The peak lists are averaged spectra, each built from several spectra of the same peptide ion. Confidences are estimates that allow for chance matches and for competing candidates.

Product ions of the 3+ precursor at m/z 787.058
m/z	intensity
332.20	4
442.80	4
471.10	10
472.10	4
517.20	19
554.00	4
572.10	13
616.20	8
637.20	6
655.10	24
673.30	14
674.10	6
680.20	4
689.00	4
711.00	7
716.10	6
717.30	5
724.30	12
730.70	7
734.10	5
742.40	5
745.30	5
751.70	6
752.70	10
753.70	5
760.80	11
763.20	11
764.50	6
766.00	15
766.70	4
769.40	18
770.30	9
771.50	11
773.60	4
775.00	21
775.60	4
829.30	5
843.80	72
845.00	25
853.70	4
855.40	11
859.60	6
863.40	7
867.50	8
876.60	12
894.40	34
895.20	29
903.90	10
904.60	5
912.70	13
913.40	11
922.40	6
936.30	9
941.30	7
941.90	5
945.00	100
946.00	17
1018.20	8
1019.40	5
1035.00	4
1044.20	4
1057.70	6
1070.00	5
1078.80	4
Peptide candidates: {"Q[Gln->pyro-Glu]VLFTTPYYDNSALFVGQQGK": 0.99}
Protein: Putative ABC transporter arginine-binding protein 2 (artI, P30859)
Position in protein: 97-117
Taxon: Escherichia coli
Order not shown by the fragments: Q1-F4, P7-A13, G17-Q18, Q19-K21
Annotation:
332.20	y3
471.10	b4
472.10	b4 M+1
517.20	y5
572.10	b5
616.20	y6
673.30	b6
745.30	y7-H2O
763.20	y7
843.80	y15^2
876.60	y8
894.40	y16^2
945.00	y17^2

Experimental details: The analysed material came from Escherichia coli. The method of fragmentation was CID. Fragment tolerance: 0.5 m/z.